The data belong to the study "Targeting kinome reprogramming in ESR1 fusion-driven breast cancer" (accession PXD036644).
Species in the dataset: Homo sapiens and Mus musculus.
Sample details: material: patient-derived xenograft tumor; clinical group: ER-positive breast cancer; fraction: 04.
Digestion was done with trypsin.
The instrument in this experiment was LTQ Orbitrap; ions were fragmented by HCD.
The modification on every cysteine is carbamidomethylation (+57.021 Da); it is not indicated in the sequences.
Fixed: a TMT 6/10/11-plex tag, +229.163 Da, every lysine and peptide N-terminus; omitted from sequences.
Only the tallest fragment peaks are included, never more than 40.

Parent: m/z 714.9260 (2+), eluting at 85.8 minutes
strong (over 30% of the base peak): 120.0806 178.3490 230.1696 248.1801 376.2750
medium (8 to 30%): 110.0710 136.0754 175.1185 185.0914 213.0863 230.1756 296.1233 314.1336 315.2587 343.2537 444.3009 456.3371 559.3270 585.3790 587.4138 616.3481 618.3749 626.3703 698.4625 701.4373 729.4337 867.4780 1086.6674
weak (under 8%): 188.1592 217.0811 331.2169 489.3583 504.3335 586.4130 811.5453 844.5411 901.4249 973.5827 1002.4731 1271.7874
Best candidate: LTFFEVSK (confidence 98%)
Mods: only the fixed ones | Mass error: -3.9 ppm | Matched intensity: 34% | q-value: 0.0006 | Protein: Interferon-inducible protein AIM2 (Aim2, Q91VJ1) | Protein positions: 316-323 | Organism: Mus musculus | Observed mass: 1427.837 Da | Order not fixed by the main ion series: F3-E5, V6-S7
Ions assigned: intact tag = 230.1696; y1 = 376.2750; immonium F = 120.0806; b1 = 343.2537; a1 = 315.2587; b2 = 444.3009; b5 = 867.4780